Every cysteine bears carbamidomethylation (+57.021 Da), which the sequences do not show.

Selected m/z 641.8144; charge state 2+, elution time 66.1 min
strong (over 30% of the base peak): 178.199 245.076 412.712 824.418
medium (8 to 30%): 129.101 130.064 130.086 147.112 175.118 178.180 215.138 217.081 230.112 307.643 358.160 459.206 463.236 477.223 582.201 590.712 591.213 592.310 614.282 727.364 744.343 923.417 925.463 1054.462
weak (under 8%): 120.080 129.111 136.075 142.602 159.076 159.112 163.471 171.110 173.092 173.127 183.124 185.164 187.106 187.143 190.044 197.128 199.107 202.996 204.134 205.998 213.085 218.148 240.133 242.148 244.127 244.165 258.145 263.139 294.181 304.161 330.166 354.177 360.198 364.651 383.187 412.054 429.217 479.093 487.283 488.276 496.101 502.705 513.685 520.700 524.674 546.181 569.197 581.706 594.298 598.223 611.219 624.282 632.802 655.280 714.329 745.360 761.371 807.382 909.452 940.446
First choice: DELTPLHCAAR
Match confidence: 99%
Theoretical neutral mass: 1281.6136 Da
Precursor mass error: +0.5 ppm
Intensity explained: 44%
Bonds covered: 7 of 10
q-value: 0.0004
From protein: Ankyrin-1 (ANK1, P16157)
Species: Homo sapiens
Precursor neutral mass: 1281.614 Da
Order taken from the database: D1-E2, C8-A10
Assigned peaks: 175.118 = y1 | 477.223 = y4 | 614.282 = y5 | 307.643 = y5++ | 727.364 = y6 | 824.418 = y7 | 412.712 = y7++ | 925.463 = y8 | 463.236 = y8++ | 245.076 = b2 | 358.160 = b3 | 459.206 = b4 | 217.081 = a2 | 330.166 = a3 | 632.802 = parent-H2O++ | 187.143 = int(LT-CO) | 197.128 = int(LT-H2O) | 199.107 = int(TP) | 215.138 = int(LT)

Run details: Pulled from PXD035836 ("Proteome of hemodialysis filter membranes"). Organism of origin: Homo sapiens. The digestion used trypsin. The fragmentation method was HCD.